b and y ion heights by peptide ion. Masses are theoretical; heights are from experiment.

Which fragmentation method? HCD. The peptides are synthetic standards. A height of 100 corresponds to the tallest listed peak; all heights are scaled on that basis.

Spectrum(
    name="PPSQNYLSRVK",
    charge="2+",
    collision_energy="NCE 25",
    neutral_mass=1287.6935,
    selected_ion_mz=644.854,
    mzs=[147.113, 195.113, 246.181, 282.145, 402.282, 410.203, 489.314, 504.285, 522.267, 524.246, 547.801, 571.801, 596.328, 602.398, 765.462, 800.394, 879.505, 1007.563, 1043.527, 1094.595, 1191.648],
    intensities=[4, 3, 2, 3, 1, 3, 4, 2, 18, 3, 19, 18, 100, 5, 5, 2, 6, 4, 1, 12, 10],
    label=["y1", "b2", "y2", "b3", "y3", "b4", "y4", "y8²⁺", "b9²⁺", "b5", "y9²⁺", "b10²⁺", "y10²⁺", "y5", "y6", "b7", "y7", "y8", "b9", "y9", "y10"]
)

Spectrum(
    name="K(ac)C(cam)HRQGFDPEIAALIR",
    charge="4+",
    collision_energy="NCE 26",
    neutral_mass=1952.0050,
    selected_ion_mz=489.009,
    mzs=[175.119, 272.184, 288.203, 328.726, 357.831, 401.287, 472.324, 478.730, 536.243, 543.361, 584.769, 649.291, 656.445, 705.833, 741.351, 776.870, 1071.479],
    intensities=[2, 3, 8, 2, 2, 16, 32, 2, 47, 44, 15, 100, 12, 22, 8, 2, 6],
    label=["y1", "y5²⁺", "y2", "y6²⁺", "b8³⁺", "y3", "y4", "b7²⁺", "b8²⁺", "y5", "b9²⁺", "b10²⁺", "y6", "b11²⁺", "b12²⁺", "b13²⁺", "b8"]
)

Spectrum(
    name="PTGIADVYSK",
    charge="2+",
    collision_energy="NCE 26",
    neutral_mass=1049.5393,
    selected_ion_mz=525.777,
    mzs=[147.113, 199.108, 234.145, 256.129, 369.213, 397.208, 398.216, 440.250, 477.251, 496.277, 555.277, 611.304, 654.346, 682.341, 795.425, 817.409, 852.446, 904.441, 953.494],
    intensities=[5, 42, 10, 11, 12, 10, 1, 3, 4, 15, 9, 9, 4, 40, 9, 3, 100, 2, 69],
    label=["y1", "b2", "y2", "b3", "b4", "y3", "y7²⁺", "b5", "y9²⁺", "y4", "b6", "y5", "b7", "y6", "y7", "b8", "y8", "b9", "y9"]
)

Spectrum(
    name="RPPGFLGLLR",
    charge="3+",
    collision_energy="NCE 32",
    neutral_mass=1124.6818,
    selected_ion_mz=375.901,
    mzs=[175.119, 254.161, 288.203, 334.698, 363.208, 401.287, 408.235, 458.309, 476.292, 555.304, 571.393, 725.409],
    intensities=[19, 6, 15, 2, 1, 9, 41, 100, 6, 56, 16, 2],
    label=["y1", "b2", "y2", "b6²⁺", "b7²⁺", "y3", "b4", "y4", "b9²⁺", "b5", "y5", "b7"]
)

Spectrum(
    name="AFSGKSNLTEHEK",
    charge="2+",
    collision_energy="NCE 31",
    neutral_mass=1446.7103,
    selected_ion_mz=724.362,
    mzs=[219.113, 276.155, 413.214, 542.257, 543.283, 571.794, 586.788, 615.310, 643.305, 651.310, 688.844, 756.389, 870.432, 957.464, 1142.580, 1172.569, 1229.612],
    intensities=[38, 12, 12, 12, 8, 22, 10, 100, 9, 42, 13, 9, 22, 97, 27, 9, 53],
    label=["b2", "y2", "y3", "y4", "y9²⁺", "y10²⁺", "b11²⁺", "y11²⁺", "y5", "b12²⁺", "y12²⁺", "y6", "y7", "y8", "y10", "b11", "y11"]
)

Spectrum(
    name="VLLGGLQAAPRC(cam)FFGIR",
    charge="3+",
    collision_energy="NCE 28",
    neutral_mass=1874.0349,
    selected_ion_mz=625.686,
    mzs=[213.160, 326.244, 526.777, 562.295, 597.814, 661.843, 718.385, 746.896, 775.406, 831.948, 888.491],
    intensities=[17, 1, 2, 2, 4, 7, 2, 10, 64, 100, 9],
    label=["b2", "b3", "y8²⁺", "y9²⁺", "y10²⁺", "y11²⁺", "y12²⁺", "y13²⁺", "y14²⁺", "y15²⁺", "y16²⁺"]
)

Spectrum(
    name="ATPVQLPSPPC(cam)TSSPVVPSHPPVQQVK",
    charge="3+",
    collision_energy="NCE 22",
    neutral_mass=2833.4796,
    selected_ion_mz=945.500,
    mzs=[270.145, 369.213, 497.272, 558.812, 610.356, 707.409, 794.441, 795.472, 1021.030, 1064.546, 1113.073, 1116.616, 1169.615, 1233.644, 1331.705],
    intensities=[1, 4, 8, 5, 38, 1, 3, 4, 14, 3, 100, 4, 14, 6, 1],
    label=["b3", "b4", "b5", "y10²⁺", "b6", "b7", "b8", "y7", "y19²⁺", "y20²⁺", "y21²⁺", "y10", "y22²⁺", "y23²⁺", "y25²⁺"]
)

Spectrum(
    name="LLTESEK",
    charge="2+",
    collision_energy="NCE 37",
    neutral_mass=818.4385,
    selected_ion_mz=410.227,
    mzs=[147.113, 227.175, 276.155, 363.187, 492.230, 593.278, 706.362],
    intensities=[71, 10, 26, 85, 21, 100, 31],
    label=["y1", "b2", "y2", "y3", "y4", "y5", "y6"]
)

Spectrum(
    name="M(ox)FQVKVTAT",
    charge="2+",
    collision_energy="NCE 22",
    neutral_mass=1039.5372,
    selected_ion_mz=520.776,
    mzs=[120.066, 191.103, 292.150, 295.111, 373.724, 375.204, 391.219, 423.170, 425.728, 447.258, 461.247, 519.314, 522.238, 618.382, 650.333, 746.441, 749.401, 850.449, 893.509, 921.486],
    intensities=[92, 63, 20, 67, 3, 6, 9, 52, 36, 29, 100, 59, 57, 68, 11, 88, 48, 81, 15, 92],
    label=["y1", "y2", "y3", "b2", "y7²⁺", "b6²⁺", "y4", "b3", "b7²⁺", "y8²⁺", "b8²⁺", "y5", "b4", "y6", "b5", "y7", "b6", "b7", "y8", "b8"]
)

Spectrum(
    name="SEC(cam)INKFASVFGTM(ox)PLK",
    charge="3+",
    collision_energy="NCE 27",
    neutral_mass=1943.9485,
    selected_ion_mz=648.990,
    mzs=[147.113, 217.082, 260.197, 357.250, 377.113, 405.215, 454.749, 490.197, 504.285, 605.333, 662.354, 671.365, 728.387, 732.334, 784.929, 809.423, 864.944, 879.403, 908.491, 950.440, 995.523, 1037.472, 1066.560, 1136.541, 1213.629],
    intensities=[13, 19, 3, 18, 25, 20, 4, 8, 3, 13, 74, 3, 21, 8, 7, 100, 12, 6, 14, 7, 25, 13, 9, 13, 6],
    label=["y1", "b2", "y2", "y3", "b3", "y7²⁺", "y8²⁺", "b4", "y4", "y5", "y6", "y12²⁺", "y13²⁺", "b6", "y14²⁺", "y7", "y15²⁺", "b7", "y8", "b8", "y9", "b9", "y10", "b10", "y11"]
)

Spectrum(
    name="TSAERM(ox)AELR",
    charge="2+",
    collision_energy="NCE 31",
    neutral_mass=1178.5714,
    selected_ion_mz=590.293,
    mzs=[175.119, 189.087, 288.203, 389.167, 396.213, 417.246, 488.283, 496.253, 545.268, 635.318, 892.383, 1005.467],
    intensities=[24, 7, 100, 2, 12, 2, 5, 1, 12, 2, 50, 9],
    label=["y1", "b2", "y2", "b4", "y6²⁺", "y3", "y4", "y8²⁺", "b5", "y5", "b8", "b9"]
)

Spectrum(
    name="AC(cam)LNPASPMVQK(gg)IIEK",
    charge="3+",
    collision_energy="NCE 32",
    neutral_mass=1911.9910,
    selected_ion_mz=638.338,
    mzs=[147.113, 232.075, 276.155, 345.159, 389.239, 459.202, 502.324, 556.255, 600.344, 627.292, 643.860, 727.905, 744.461, 784.927, 841.469, 872.520, 971.588, 1102.629, 1199.682, 1286.714, 1357.751, 1454.804],
    intensities=[21, 100, 16, 20, 20, 23, 14, 5, 69, 7, 30, 72, 30, 7, 6, 41, 33, 14, 84, 31, 9, 5],
    label=["y1", "b2", "y2", "b3", "y3", "b4", "y4", "b5", "y9²⁺", "b6", "y10²⁺", "y12²⁺", "y5", "y13²⁺", "y14²⁺", "y6", "y7", "y8", "y9", "y10", "y11", "y12"]
)